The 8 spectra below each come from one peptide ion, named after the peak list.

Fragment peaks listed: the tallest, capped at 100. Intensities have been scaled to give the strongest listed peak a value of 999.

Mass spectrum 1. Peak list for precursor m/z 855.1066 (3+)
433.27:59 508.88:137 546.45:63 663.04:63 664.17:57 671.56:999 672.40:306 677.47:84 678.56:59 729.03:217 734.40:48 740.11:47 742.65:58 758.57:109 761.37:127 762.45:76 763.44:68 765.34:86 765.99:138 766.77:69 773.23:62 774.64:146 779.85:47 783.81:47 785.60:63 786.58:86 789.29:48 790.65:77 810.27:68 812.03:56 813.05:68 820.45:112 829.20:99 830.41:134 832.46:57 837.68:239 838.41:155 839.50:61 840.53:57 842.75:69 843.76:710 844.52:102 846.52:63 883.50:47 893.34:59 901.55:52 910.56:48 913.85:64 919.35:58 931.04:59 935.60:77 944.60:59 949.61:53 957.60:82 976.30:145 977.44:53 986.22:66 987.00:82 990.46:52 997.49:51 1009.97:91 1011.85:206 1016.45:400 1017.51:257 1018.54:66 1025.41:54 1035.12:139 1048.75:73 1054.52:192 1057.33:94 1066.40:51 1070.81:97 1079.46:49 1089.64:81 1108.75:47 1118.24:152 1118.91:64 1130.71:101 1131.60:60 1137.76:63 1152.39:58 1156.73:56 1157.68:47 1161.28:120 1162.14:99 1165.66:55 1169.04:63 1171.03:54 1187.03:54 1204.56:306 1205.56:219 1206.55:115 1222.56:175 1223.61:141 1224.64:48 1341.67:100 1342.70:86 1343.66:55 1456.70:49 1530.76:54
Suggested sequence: EPPKVDLSQLDPNNPELMLQASK
ID confidence: 0.99
Modified residues: none; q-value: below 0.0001
Assigned peaks:
433.27 → y4+
508.88 → y9++
546.45 → y5+
671.56 → y12++
677.47 → y6+
729.03 → y13++
761.37 → b7-H2O+
765.34 → b14-H2O++
774.64 → b14++
785.60 → y14++
838.41 → a8+
901.55 → y8-H2O+
919.35 → y8+
949.61 → y17++
1009.97 → b18++
1016.45 → y9+
1017.51 → y9+ 13C
1089.64 → b10-H2O+
1130.71 → y10+
1131.60 → y10+ 13C
1165.66 → b21++
1204.56 → b11-H2O+
1205.56 → b11-H2O+ 13C
1222.56 → b11+
1223.61 → b11+ 13C
1341.67 → y12+
1342.70 → y12+ 13C
1456.70 → y13+

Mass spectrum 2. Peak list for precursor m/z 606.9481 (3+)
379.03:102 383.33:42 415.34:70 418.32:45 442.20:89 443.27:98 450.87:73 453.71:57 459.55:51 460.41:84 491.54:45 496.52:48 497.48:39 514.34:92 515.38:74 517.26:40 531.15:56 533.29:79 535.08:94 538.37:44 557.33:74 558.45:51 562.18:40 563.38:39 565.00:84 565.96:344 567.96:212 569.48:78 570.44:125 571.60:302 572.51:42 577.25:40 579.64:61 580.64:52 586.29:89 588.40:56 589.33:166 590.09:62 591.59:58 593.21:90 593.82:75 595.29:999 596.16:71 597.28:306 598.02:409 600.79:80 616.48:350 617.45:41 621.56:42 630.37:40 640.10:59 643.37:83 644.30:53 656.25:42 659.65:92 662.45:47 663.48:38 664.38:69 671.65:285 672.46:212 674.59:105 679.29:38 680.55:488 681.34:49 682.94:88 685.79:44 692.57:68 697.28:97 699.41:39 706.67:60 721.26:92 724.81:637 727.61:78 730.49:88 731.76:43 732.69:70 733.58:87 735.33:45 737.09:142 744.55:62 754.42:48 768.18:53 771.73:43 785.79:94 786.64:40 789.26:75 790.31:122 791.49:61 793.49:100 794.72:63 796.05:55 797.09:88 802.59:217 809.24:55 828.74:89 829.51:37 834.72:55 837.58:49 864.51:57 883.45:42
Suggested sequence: QSMIQTPDQFEMAHR
ID confidence: 0.99
Modified residues: none; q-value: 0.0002
Assigned peaks:
442.20 → b4-H2O+ or b8-H2O++
514.34 → y4+
565.96 → y9++
616.48 → y10++
643.37 → y5+
680.55 → y11++
737.09 → y12++
790.31 → y6+
791.49 → y6+ 13C
802.59 → y13++

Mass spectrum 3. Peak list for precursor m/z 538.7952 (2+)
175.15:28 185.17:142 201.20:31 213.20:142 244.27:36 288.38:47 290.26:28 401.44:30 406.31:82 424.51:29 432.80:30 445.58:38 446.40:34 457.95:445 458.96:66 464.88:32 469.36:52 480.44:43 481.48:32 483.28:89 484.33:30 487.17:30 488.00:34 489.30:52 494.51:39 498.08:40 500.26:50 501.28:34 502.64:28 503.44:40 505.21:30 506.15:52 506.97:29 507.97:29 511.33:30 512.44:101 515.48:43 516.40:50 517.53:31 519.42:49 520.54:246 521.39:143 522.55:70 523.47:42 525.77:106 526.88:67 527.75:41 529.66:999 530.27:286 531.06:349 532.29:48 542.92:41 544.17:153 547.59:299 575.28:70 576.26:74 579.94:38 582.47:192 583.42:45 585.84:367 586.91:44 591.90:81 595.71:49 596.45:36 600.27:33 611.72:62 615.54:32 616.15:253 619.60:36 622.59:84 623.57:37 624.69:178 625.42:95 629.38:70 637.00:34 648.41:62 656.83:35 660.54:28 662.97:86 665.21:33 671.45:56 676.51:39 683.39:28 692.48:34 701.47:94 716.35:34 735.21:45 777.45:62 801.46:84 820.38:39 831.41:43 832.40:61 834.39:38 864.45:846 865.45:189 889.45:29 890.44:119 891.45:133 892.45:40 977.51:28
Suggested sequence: VLSEEIGTTK
ID confidence: 0.99
Modified residues: none; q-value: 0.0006
Assigned peaks:
185.17 → a2+
213.20 → b2+
406.31 → y4+
529.66 → precursor-H2O++
648.41 → y6+
671.45 → b6+
777.45 → y7+
801.46 → a8+
864.45 → y8+
865.45 → y8+ 13C
977.51 → y9+

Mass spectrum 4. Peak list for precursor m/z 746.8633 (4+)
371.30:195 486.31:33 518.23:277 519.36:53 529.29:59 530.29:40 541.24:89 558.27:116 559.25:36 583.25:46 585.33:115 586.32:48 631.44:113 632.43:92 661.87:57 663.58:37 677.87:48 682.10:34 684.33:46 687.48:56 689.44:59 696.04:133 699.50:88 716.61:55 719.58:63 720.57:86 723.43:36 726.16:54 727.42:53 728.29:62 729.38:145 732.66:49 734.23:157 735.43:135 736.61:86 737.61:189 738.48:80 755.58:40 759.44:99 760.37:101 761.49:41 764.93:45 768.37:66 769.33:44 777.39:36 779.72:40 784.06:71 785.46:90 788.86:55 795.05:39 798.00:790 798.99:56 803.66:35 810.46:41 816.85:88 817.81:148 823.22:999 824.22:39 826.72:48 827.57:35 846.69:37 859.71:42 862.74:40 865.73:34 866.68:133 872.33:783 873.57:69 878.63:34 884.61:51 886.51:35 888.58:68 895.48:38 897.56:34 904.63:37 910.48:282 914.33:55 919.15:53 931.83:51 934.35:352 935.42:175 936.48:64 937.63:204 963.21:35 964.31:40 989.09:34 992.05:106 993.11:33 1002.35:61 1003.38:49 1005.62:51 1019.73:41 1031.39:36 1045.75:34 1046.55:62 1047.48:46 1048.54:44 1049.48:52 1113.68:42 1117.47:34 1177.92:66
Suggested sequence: HPEFEAGNVHTDFIPQYNEQLFPVR
ID confidence: 0.99
Modified residues: none; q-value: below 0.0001
Assigned peaks:
371.30 → y3+
518.23 → y4+
519.36 → y4+ 13C
631.44 → y5+
696.04 → y11++ or y17-H2O+++
759.44 → y6+
768.37 → b7+
785.46 → b20+++
798.00 → b14++
823.22 → b21+++
872.33 → b22+++
888.58 → y7+
910.48 → b16++
934.35 → y15++
937.63 → b24+++
992.05 → b17++

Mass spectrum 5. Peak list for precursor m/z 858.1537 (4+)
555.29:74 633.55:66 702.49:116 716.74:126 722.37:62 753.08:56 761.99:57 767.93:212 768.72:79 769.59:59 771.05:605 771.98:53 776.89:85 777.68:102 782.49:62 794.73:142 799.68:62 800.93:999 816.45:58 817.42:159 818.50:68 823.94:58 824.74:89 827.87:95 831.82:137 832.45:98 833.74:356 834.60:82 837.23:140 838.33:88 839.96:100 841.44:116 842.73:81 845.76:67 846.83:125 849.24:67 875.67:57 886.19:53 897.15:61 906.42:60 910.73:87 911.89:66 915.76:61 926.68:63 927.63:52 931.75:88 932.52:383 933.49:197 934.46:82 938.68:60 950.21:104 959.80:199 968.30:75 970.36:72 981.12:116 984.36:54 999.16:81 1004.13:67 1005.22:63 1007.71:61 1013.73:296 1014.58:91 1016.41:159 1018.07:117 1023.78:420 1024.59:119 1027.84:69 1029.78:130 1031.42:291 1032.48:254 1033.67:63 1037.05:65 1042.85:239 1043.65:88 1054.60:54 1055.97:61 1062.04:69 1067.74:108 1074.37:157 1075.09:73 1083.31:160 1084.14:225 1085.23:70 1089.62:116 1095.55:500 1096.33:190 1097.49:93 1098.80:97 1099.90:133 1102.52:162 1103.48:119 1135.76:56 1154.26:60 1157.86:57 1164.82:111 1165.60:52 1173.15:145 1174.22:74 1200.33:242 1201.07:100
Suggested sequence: LVMPGGIDTHTHMQLPFMGTYAVDDFYSGTK
ID confidence: 0.99
Modified residues: none; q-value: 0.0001
Assigned peaks:
702.49 → y6+
816.45 → b15++
817.42 → y7+
818.50 → y7+ 13C
833.74 → b23+++
932.52 → y8+
933.49 → y8+ 13C
1023.78 → b19-H2O++ or y28-H2O+++
1031.42 → y9+
1083.31 → b20++
1095.55 → b30+++
1102.52 → y10+
1103.48 → y10+ 13C
1164.82 → b21++
1200.33 → b22++

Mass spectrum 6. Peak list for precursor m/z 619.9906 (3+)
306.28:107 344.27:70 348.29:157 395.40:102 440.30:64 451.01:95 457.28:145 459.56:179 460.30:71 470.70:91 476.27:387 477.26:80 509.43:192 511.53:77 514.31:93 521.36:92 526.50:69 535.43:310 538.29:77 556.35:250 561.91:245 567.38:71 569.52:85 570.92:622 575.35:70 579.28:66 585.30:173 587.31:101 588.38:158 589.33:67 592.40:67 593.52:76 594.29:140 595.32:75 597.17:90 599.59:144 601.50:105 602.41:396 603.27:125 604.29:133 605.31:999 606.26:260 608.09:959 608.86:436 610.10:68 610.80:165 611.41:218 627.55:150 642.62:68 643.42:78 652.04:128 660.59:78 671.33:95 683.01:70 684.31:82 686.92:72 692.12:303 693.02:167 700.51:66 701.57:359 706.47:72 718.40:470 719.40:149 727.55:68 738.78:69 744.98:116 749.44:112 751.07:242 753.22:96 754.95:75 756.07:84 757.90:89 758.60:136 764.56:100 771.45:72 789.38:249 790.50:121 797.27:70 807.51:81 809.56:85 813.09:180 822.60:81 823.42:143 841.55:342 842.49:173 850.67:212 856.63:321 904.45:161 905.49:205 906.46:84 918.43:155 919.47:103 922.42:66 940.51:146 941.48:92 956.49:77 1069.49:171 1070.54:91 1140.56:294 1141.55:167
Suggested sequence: GTGQIVDGLVEALEQNSK
ID confidence: 0.99
Modified residues: none; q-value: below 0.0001
Assigned peaks:
344.27 → b4+
348.29 → y3+
395.40 → y7++
440.30 → b5-NH3+
457.28 → b5+
470.70 → b10++
476.27 → y4+
477.26 → y4+ 13C
509.43 → y9++
535.43 → b11++
538.29 → b6-H2O+
556.35 → b6+
570.92 → b12++
587.31 → y5-H2O+
594.29 → y11++
605.31 → y5+
606.26 → y5+ 13C
627.55 → b13++
652.04 → y12++
671.33 → b7+
683.01 → b14-H2O++
692.12 → b14++
701.57 → y13++
718.40 → y6+
719.40 → y6+ 13C
756.07 → b15++
757.90 → y14++
771.45 → y7-H2O+
789.38 → y7+
790.50 → y7+ 13C
813.09 → b16++ or y15-H2O++
823.42 → b9-H2O+
841.55 → b9+
842.49 → b9+ 13C
850.67 → y16++
856.63 → b17++
918.43 → y8+
919.47 → y8+ 13C
940.51 → b10+
941.48 → b10+ 13C
1069.49 → b11+
1070.54 → b11+ 13C
1140.56 → b12+
1141.55 → b12+ 13C

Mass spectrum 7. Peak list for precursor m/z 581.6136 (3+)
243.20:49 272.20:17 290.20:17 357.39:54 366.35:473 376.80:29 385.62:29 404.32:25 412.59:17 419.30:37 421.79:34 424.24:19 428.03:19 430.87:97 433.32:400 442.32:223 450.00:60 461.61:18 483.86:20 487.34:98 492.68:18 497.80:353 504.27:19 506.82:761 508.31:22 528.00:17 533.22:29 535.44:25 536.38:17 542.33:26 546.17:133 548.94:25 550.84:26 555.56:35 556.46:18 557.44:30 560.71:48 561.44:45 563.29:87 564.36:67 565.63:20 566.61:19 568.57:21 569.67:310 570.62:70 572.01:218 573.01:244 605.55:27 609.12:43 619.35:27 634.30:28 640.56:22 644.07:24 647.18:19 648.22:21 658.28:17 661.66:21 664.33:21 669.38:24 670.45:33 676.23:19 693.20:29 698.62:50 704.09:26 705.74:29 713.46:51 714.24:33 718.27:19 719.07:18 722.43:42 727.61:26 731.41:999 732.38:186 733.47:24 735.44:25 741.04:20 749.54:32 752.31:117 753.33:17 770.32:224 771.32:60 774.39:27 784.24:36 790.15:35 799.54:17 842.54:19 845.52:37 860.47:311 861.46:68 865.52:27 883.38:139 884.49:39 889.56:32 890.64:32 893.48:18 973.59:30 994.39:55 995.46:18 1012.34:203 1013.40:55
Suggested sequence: HLDMDGTLEPTEGTVK
ID confidence: 0.99
Modified residues: none; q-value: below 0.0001
Assigned peaks:
366.35 → y7++ or b3+
404.32 → y4+
430.87 → y8++
433.32 → b8-H2O++
442.32 → b8++
487.34 → y9++
497.80 → b9-H2O++
506.82 → b9++
533.22 → y5+
546.17 → b10-H2O++
634.30 → y6+
669.38 → b6+
731.41 → y7+
732.38 → y7+ 13C
752.31 → b7-H2O+
753.33 → b7-H2O+ 13C
770.32 → b7+
771.32 → b7+ 13C
860.47 → y8+
861.46 → y8+ 13C
883.38 → b8+
884.49 → b8+ 13C
973.59 → y9+
1012.34 → b9+
1013.40 → b9+ 13C

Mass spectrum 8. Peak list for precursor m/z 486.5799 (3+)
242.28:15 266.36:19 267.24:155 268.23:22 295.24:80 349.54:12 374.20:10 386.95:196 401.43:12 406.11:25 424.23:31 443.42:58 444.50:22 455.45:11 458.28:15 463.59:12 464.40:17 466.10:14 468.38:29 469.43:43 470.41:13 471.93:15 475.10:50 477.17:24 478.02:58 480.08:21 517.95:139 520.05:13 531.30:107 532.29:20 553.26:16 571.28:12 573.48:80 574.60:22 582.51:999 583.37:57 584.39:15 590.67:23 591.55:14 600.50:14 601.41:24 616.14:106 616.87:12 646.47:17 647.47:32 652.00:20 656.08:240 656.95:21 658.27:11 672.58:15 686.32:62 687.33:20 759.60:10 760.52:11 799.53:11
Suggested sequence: FFEFDLKPVC(+57.02)R
ID confidence: 0.99
Modified residues: carbamidomethylation on C10; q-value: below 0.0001
Assigned peaks:
267.24 → a2+
295.24 → b2+
386.95 → y6++
406.11 → b3-H2O+
424.23 → b3+
517.95 → y8++
531.30 → y4+
532.29 → y4+ 13C
573.48 → y9-H2O++
582.51 → y9++
656.08 → y10++
686.32 → b5+
687.33 → b5+ 13C

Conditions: This sample is of Magallana gigas origin. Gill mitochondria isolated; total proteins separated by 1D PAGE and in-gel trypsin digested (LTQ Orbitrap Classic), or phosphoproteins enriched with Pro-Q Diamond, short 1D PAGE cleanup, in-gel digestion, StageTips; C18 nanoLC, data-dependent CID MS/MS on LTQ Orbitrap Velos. Peptides were generated by digestion with trypsin. MS2 resolution: low (0.5 m/z tolerance).